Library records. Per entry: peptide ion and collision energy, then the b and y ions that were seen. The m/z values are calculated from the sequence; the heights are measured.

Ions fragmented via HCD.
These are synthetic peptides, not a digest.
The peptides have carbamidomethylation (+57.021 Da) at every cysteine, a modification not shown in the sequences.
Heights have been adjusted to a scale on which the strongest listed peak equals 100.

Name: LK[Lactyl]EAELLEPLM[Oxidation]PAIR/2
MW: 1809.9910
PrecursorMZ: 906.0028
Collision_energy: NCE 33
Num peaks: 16
175.12 37 y1
288.20 9 y2
314.21 100 b2
443.25 59 b3
456.29 52 y4
514.29 22 b4
603.33 6 y5
643.33 22 b5
756.41 11 b6
813.47 86 y7
942.51 46 y8
1055.59 35 y9
1168.68 14 y10
1297.72 10 y11
1368.76 17 y12
1497.80 6 y13

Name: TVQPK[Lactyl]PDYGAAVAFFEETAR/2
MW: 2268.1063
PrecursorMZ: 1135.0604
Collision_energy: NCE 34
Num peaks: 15
175.12 27 y1
201.12 23 b2
329.18 14 b3
426.23 15 b4
899.43 9 y7
970.46 22 y8
970.97 7 y17 2+
1069.53 13 y9
1140.57 21 y10
1211.61 18 y11
1268.63 30 y12
1431.69 35 y13
1546.72 10 y14
1643.77 100 y15
1940.94 16 y17

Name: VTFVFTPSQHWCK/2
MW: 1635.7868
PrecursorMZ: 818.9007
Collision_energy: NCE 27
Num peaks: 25
147.11 3 y1
201.12 11 b2
307.14 9 y2
348.19 39 b3
447.26 22 b4
471.72 8 y7 2+
493.22 10 y3
522.24 5 y8 2+
594.33 6 b5
595.77 11 y9 2+
630.28 11 y4
645.31 10 y10 2+
695.38 5 b6
718.84 21 y11 2+
758.34 3 y5
769.37 10 y12 2+
845.37 5 y6
942.43 100 y7
1043.47 55 y8
1144.58 3 b10
1190.54 77 y9
1289.61 16 y10
1330.66 2 b11
1436.68 7 y11
1490.69 2 b12

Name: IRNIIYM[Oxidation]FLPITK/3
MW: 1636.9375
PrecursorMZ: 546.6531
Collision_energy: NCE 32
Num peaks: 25
147.11 10 y1
229.65 2 y4 2+
248.16 31 y2
249.16 7 b4 2+
270.19 2 b2
286.19 2 y5 2+
305.71 4 b5 2+
361.24 3 y3
384.24 12 b3
387.24 4 b6 2+
433.25 5 y7 2+
458.30 100 y4
460.75 7 b7 2+
497.32 71 b4
514.78 5 y8 2+
571.38 22 y5
610.40 74 b5
718.45 50 y6
762.93 1 y12 2+
773.47 40 b6
865.49 17 y7
920.50 16 b7
1028.55 14 y8
1067.57 9 b8
1180.65 3 b9

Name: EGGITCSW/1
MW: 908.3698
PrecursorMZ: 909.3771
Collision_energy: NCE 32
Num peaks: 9
205.10 26 y1
244.09 49 b3
292.13 100 y2
357.18 27 b4
452.16 68 y3
458.22 29 b5
553.21 27 y4
618.26 16 b6
705.29 19 b7